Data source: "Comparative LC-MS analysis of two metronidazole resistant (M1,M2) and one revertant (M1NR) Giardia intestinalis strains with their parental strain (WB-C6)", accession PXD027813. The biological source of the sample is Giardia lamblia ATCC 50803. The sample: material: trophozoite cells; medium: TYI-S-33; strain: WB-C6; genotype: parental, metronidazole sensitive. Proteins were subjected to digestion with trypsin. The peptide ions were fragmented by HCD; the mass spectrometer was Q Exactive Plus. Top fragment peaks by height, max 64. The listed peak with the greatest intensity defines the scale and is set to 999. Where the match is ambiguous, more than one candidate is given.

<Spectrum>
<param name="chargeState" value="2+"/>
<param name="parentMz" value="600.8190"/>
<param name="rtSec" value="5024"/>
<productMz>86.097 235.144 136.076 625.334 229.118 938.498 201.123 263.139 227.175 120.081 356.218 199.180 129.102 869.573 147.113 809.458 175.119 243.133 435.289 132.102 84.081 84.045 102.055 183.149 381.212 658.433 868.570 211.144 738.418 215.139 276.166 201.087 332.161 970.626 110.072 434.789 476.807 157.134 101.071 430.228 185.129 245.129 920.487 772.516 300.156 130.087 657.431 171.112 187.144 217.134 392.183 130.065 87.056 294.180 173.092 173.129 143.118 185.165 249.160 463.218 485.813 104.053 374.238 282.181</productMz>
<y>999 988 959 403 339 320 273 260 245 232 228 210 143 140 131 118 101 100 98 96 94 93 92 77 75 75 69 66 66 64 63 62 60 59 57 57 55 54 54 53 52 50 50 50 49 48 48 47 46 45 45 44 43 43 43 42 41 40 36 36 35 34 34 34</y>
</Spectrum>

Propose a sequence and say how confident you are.
YVEALPFSFK
Estimated confidence: almost certain

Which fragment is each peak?
ion	m/z
y1 +K	147.113
y2 +F	294.180
y3 +S	381.212
y5 +PF	625.334
y6 +L	738.418
y7 +A	809.458
y8 +E	938.498
b2 +YV	263.139
b3 +E	392.183
b4 +A	463.218
y1-H2O	129.102
y1-NH3	130.087
y8-H2O	920.487
b2-H2O	245.129
a2	235.144
int AL-CO	157.134
int EA-CO	173.092
int LP-CO	183.149
int AL	185.129
int EA	201.087
int VE-CO	201.123
int LP	211.144
int VE	229.118
int ALP	282.181
int VEA	300.156
int PFS	332.161
imm(E-H2O)	84.045
imm(K-NH3)	84.081
imm(L/I)	86.097
imm(E)	102.055
imm(F)	120.081
imm(Y)	136.076

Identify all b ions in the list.
b2, b3 and b4.

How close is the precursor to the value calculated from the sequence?
Calculation gives m/z 600.8186, hence an error of +0.7 ppm.

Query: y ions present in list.
y1, y2, y3, y5, y6, y7 and y8.

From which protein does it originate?
Outer-arm dynein beta (GL50803_0017243B, A0A644FF90, Giardia intestinalis), residues 610 to 619.